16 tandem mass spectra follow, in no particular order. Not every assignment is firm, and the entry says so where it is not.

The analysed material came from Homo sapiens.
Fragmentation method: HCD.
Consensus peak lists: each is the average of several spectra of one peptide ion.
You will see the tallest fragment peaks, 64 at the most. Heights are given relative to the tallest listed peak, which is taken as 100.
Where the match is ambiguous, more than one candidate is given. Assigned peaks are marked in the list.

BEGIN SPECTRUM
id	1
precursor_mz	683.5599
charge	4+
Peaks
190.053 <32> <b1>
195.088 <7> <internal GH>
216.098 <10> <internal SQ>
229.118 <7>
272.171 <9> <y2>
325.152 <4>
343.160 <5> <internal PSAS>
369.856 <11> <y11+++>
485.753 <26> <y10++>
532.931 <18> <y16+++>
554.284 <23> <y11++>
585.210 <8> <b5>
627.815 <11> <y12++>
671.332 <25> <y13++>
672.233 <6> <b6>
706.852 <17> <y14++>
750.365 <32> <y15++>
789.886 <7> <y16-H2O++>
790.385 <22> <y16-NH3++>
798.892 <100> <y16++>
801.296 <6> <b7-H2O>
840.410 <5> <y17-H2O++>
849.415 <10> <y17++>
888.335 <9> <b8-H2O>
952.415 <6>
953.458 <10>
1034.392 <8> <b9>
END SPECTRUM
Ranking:
  (ac)-M(ox)NSGHSFSQTPSASFHGAGGGWGRPR: highly likely, 90%
Calculated mass: 2730.2106 Da
Source protein: Keratin, type I cytoskeletal 23 (KRT23, Q9C075)
Species: Homo sapiens
Order not shown by the fragments: N2-H5, F7-Q9, G17-R24, P25-R26

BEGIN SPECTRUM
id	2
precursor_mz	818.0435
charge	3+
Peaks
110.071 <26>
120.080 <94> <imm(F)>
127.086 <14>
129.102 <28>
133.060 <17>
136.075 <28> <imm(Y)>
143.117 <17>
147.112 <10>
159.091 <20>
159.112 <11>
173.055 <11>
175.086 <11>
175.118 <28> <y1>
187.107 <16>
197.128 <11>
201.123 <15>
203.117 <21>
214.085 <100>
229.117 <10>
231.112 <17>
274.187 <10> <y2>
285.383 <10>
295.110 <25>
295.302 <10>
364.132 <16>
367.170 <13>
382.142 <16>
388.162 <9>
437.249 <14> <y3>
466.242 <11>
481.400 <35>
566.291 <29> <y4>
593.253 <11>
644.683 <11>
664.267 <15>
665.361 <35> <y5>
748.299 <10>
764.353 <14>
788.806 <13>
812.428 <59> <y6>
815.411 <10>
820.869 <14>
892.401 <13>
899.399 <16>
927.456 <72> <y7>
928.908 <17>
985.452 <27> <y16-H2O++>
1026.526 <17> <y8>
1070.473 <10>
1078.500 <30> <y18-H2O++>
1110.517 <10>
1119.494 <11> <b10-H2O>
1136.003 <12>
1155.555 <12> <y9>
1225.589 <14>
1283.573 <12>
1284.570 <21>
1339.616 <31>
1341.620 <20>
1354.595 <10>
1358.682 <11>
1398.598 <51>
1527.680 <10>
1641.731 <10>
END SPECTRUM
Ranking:
  FMSVVDTNKDC(cam)EVDFVEYVR: highly likely, 90%
Calculated mass: 2451.1086 Da
Order not shown by the fragments: F1-C11

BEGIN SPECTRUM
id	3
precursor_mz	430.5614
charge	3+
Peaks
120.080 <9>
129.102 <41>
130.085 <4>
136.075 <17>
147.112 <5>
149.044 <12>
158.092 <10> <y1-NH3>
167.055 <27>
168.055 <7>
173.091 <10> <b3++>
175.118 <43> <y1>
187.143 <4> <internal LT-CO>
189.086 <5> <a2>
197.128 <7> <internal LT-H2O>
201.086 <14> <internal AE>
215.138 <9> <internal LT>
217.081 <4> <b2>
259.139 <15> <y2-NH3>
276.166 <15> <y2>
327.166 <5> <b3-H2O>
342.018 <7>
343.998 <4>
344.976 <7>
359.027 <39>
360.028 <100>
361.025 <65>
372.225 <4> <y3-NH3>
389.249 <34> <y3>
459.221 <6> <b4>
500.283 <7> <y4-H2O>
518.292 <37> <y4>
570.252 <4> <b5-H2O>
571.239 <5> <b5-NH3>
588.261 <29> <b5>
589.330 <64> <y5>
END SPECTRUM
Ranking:
  DTKNEIAELTR: almost certain, 99%
Calculated mass: 1288.6623 Da
Source protein: Keratin, type II cytoskeletal 79 (KRT79, Q5XKE5)
Species: Homo sapiens
Order not shown by the fragments: D1-T2

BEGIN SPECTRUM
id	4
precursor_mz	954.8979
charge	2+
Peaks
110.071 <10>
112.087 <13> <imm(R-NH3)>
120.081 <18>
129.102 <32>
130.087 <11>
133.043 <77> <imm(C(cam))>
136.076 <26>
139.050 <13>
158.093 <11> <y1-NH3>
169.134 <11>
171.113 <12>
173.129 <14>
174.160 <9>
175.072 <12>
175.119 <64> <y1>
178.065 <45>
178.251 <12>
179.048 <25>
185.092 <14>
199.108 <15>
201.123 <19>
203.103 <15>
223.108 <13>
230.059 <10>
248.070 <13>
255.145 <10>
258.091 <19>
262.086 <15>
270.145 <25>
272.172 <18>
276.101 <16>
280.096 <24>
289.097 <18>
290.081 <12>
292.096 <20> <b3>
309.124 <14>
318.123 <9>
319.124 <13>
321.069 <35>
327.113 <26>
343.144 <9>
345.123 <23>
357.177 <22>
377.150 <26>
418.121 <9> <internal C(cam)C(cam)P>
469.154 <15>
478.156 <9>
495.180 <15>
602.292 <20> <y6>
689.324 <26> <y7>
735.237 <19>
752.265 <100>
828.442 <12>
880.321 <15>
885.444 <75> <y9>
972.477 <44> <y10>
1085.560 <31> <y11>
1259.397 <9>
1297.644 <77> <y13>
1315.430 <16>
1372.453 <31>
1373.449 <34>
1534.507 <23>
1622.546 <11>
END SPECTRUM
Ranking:
  SGM(ox)C(cam)C(cam)PDLSPVSGPGTDR: highly likely, 90%
Calculated mass: 1907.7812 Da
Source protein: 5,6-dihydroxyindole-2-carboxylic acid oxidase (TYRP1, P17643)
Species: Homo sapiens
Order not shown by the fragments: S1-M3, P6-D7, P10-V11, G13-D17

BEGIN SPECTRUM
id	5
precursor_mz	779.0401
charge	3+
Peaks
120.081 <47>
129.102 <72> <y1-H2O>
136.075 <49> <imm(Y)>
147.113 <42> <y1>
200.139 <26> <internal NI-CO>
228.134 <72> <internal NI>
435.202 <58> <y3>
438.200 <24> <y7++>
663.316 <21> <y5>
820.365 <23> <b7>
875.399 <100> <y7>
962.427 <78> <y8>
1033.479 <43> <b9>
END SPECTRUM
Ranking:
  YPASLQC(cam)VNINISPDEVC(cam)QK: highly likely, 90%
Calculated mass: 2334.0984 Da
Source protein: Kallikrein-14 (KLK14, Q9P0G3)
Species: Homo sapiens
Order not shown by the fragments: Y1-C7, V8-N9, I10-I12, P14-D15, E16-V17, C18-Q19

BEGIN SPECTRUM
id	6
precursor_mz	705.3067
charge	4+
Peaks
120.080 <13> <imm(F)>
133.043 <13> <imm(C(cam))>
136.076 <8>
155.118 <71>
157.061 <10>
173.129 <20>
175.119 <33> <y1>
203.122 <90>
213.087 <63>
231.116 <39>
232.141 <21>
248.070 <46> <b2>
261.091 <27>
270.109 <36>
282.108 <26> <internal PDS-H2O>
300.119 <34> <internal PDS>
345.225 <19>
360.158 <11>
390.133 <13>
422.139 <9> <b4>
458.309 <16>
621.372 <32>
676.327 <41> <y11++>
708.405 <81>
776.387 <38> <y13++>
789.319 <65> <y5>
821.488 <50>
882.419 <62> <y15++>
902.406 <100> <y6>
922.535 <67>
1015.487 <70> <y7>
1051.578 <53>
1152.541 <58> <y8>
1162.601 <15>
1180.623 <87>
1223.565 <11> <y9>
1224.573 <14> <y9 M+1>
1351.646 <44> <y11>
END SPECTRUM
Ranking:
  SC(cam)SSSC(cam)VATDPDSIGAAHLIFC(cam)C(cam)FR: highly likely, 90%
Calculated mass: 2817.1979 Da
Source protein: Secreted Ly-6/uPAR-related protein 1 (SLURP1, P55000)
Species: Homo sapiens
Order not shown by the fragments: S1-C2, S5-D10, P11-D12, S13-I14, G15-A16, F21-F24

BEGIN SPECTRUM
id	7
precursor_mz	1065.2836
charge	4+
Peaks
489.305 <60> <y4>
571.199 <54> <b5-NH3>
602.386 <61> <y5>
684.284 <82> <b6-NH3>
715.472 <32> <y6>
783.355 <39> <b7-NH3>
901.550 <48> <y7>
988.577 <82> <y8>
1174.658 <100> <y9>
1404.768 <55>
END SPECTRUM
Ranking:
  QESDQLVLNQHPASDKIEAYMDTLQTQWSWILQITK: about even, 60%

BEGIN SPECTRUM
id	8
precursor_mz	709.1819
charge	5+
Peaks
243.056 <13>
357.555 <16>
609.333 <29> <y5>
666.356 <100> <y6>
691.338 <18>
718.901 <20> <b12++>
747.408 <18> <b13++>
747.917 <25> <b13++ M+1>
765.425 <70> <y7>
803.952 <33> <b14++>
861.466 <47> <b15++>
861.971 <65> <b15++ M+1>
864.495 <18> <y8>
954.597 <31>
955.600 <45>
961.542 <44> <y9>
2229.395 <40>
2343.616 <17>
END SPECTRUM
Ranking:
  KKRPIHLSFDVDGLDPSFTPATGTPVVGGLTYR: highly likely, 90%
Calculated mass: 3540.8729 Da
Source protein: Arginase-1 (ARG1, P05089)
Species: Homo sapiens
Order not shown by the fragments: K1-D12, P16-T24, G29-R33

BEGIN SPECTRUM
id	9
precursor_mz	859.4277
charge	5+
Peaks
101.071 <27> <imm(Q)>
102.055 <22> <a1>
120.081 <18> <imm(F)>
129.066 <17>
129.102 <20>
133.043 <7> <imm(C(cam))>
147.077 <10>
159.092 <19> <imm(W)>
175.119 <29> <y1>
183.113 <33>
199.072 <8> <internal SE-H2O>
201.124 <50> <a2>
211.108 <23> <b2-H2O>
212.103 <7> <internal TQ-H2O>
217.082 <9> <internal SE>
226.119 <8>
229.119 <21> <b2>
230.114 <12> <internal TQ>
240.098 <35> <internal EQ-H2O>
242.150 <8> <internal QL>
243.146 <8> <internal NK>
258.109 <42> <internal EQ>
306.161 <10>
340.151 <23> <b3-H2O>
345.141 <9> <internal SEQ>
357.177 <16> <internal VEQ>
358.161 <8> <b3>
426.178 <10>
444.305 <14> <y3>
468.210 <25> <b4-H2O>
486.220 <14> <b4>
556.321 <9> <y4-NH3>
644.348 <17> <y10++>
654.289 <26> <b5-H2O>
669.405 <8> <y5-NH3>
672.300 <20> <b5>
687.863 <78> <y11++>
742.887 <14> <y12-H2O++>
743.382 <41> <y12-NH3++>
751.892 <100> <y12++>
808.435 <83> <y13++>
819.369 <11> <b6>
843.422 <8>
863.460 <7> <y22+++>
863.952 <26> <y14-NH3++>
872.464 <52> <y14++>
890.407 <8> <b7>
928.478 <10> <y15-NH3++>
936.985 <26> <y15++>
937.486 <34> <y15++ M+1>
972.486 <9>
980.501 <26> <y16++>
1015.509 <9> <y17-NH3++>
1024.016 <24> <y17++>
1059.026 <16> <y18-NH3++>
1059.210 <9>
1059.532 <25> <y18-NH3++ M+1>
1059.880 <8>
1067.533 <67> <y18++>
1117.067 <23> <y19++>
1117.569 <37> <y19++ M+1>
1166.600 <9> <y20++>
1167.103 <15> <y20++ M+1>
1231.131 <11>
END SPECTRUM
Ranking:
  EVEQWFATQTEELNKQVVSSSEQLQSC(cam)QAEIIELRR: almost certain, 99%
Calculated mass: 4292.1019 Da
Source protein: Keratin, type I cuticular Ha4 (KRT34, O76011)
Species: Homo sapiens
Order not shown by the fragments: E1-V2, T8-N14, K15-Q16, C27-E33, L34-R35

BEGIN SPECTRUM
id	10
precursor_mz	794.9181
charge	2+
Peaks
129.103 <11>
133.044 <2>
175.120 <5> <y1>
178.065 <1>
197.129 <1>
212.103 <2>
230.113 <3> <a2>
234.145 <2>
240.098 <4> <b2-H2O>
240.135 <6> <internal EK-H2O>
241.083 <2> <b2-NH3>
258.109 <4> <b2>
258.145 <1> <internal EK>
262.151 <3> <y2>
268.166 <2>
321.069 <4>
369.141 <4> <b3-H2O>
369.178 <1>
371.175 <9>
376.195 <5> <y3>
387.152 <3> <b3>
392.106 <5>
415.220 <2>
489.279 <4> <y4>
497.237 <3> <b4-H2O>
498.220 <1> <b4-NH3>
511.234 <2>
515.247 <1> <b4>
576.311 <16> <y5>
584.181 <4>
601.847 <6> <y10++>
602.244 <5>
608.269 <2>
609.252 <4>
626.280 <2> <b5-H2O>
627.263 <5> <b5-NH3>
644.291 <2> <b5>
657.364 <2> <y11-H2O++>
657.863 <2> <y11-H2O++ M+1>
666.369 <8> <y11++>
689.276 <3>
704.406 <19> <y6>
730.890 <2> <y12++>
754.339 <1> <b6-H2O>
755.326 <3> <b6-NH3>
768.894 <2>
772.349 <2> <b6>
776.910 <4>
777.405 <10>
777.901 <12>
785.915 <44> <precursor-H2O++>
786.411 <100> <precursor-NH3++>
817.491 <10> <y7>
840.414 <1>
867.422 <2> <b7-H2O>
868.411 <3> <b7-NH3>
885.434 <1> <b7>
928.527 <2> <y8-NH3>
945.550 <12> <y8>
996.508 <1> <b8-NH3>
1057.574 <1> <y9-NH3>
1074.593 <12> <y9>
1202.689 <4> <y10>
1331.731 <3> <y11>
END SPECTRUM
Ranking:
  QEEKEQIKSLNSR: almost certain, 99%
Calculated mass: 1587.8216 Da
Order not shown by the fragments: none

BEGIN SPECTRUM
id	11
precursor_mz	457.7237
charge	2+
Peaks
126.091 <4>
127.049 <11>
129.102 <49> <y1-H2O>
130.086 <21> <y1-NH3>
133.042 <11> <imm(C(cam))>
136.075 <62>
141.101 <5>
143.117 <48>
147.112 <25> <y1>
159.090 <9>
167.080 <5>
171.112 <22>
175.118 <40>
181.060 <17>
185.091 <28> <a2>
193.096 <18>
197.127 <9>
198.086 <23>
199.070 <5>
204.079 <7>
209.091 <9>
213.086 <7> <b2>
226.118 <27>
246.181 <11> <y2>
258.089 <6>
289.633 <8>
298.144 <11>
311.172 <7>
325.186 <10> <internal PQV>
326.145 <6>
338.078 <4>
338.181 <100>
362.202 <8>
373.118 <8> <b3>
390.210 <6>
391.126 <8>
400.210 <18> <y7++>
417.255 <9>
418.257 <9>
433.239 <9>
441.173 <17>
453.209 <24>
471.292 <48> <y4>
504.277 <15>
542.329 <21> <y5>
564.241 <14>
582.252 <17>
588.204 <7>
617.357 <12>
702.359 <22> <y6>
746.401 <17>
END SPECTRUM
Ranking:
  DPC(cam)APQVK: almost certain, 99%
Calculated mass: 913.4328 Da
Source protein: Small proline-rich protein 4 (SPRR4, Q96PI1)
Species: Homo sapiens
Order not shown by the fragments: P5-Q6

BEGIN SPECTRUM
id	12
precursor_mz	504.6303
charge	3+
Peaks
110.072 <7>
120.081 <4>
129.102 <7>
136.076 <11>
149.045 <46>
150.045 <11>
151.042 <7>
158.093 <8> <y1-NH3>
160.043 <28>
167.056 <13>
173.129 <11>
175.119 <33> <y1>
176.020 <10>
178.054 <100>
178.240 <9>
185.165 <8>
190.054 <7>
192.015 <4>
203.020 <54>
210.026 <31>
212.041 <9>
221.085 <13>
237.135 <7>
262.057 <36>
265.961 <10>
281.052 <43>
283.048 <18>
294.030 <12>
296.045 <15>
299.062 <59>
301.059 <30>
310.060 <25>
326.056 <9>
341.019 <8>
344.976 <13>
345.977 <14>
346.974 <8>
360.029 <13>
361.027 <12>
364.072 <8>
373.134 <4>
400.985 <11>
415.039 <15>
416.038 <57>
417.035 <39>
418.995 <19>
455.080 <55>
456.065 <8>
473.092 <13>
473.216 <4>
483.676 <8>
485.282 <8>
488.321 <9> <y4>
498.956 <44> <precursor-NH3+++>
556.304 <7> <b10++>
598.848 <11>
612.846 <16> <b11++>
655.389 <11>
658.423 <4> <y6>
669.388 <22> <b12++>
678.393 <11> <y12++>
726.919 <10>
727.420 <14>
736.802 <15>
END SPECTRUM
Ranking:
  RQNGIREAVSLLR: highly likely, 90%
Calculated mass: 1510.8692 Da
Source protein: Plakophilin-1 (PKP1, Q13835)
Species: Homo sapiens
Order not shown by the fragments: Q2-E7, A8-V9

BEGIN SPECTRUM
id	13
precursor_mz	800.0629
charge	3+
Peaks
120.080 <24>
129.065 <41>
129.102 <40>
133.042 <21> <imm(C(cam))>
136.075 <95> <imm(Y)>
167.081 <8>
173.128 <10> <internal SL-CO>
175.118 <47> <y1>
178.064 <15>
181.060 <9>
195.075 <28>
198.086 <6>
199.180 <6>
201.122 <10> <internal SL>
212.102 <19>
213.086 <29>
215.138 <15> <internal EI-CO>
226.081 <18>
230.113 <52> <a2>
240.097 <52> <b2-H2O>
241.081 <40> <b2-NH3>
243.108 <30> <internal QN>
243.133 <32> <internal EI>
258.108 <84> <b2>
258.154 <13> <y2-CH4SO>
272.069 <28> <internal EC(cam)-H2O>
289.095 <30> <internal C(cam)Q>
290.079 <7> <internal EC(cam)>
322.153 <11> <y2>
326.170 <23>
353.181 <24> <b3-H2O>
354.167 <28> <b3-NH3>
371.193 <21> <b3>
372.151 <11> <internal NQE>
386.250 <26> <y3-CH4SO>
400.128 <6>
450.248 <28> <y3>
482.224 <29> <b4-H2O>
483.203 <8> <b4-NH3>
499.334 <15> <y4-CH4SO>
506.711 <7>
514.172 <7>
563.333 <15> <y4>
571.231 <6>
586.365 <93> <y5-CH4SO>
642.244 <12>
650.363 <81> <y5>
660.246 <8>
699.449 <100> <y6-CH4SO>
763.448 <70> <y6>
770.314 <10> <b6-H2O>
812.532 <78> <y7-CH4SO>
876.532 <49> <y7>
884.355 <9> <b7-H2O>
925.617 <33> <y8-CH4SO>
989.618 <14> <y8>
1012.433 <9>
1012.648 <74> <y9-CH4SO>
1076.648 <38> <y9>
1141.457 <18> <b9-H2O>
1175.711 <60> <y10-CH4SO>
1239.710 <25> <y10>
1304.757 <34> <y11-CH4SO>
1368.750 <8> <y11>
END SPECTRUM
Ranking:
  QEIEC(cam)QNQEYSLLLSIKM(ox)R: almost certain, 99%
Calculated mass: 2397.1668 Da
Source protein: Keratin, type I cytoskeletal 9 (KRT9, P35527)
Species: Homo sapiens
Order not shown by the fragments: Q1-E2, E4-Q8

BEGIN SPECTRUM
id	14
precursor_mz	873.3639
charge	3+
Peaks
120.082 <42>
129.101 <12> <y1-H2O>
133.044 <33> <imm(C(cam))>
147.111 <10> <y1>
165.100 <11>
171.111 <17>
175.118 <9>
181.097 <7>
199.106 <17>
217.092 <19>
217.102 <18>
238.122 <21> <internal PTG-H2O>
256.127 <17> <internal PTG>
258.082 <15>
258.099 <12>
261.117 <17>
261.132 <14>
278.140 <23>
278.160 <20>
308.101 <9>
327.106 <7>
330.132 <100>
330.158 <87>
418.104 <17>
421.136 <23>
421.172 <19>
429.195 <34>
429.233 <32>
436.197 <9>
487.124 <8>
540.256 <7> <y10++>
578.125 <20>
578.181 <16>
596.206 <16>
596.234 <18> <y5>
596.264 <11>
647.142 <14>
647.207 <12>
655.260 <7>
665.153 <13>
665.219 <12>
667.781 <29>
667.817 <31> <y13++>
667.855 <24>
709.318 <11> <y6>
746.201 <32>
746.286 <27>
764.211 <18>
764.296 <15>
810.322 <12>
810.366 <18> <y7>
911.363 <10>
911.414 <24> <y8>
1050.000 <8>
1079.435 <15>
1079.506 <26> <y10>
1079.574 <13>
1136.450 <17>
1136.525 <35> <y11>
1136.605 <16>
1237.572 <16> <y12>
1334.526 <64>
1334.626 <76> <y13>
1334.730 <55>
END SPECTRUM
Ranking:
  MDC(cam)C(cam)ASRGC(cam)SVPTGPATTIC(cam)SSDK: highly likely, 90%
Calculated mass: 2617.0699 Da
Source protein: Keratin-associated protein 3-3 (KRTAP3-3, Q9BYR6)
Species: Homo sapiens
Order not shown by the fragments: M1-V11, P15-A16, C20-D23

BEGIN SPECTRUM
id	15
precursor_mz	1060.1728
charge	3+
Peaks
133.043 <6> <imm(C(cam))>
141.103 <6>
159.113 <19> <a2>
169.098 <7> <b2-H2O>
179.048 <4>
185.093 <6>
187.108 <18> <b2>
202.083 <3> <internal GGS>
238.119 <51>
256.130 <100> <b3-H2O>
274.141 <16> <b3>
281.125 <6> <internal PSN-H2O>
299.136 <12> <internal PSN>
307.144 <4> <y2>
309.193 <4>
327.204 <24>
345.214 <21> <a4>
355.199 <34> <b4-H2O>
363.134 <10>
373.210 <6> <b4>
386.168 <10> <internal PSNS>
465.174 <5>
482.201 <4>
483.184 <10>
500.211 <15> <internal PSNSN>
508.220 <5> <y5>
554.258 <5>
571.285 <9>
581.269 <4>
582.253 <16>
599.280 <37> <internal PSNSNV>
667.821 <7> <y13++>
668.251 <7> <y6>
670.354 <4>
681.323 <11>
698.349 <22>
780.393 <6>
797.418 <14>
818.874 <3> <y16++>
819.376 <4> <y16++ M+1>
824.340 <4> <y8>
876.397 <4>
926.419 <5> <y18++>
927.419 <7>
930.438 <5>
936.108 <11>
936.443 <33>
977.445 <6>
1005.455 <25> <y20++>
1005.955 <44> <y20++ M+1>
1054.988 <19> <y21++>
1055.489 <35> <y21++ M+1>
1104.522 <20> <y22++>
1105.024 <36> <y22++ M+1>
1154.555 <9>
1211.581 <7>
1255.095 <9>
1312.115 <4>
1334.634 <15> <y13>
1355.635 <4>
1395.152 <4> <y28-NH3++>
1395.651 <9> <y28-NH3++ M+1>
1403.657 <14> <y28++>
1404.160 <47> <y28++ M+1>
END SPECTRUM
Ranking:
  VSSVPSNSNVVVGTTNAC(cam)APSARVGVC(cam)GGSC(cam)K: highly likely, 90%
Calculated mass: 3177.4965 Da
Source protein: Keratin, type II cuticular Hb6 (KRT86, O43790)
Species: Homo sapiens
Order not shown by the fragments: V1-S2, P5-V10, G13-T14, T15-N16, A17-A19, P20-V24, G25-V26, G28-S30, C31-K32

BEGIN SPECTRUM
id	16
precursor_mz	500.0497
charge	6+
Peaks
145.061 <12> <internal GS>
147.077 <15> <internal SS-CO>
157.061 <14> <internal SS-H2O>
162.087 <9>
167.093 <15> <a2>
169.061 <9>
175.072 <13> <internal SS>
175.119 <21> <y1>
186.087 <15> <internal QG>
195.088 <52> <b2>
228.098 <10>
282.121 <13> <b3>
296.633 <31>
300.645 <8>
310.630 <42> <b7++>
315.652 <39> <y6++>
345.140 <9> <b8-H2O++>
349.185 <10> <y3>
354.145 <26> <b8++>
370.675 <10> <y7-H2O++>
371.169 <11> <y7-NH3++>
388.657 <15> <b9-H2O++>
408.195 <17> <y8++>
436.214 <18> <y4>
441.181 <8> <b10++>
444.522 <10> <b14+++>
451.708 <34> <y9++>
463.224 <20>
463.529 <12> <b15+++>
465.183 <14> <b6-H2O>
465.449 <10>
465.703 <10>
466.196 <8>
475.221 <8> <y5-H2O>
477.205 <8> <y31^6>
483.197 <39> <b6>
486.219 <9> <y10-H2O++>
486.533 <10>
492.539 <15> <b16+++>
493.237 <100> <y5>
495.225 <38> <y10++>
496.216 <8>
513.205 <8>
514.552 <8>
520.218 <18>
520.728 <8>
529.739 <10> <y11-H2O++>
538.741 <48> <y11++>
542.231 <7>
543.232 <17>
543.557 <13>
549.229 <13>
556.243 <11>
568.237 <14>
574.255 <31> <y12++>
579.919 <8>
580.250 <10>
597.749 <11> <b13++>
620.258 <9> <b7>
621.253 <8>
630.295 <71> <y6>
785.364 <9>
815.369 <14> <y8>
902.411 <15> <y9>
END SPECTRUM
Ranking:
  HGSGSGHSSSQGQHGSTSGQASSSGQHGSSSR: almost certain, 99%
Calculated mass: 2994.2545 Da
Source protein: Hornerin (HRNR, Q86YZ3)
Species: Homo sapiens
Order not shown by the fragments: G4-G6, Q11-Q13, T17-Q20, G25-Q26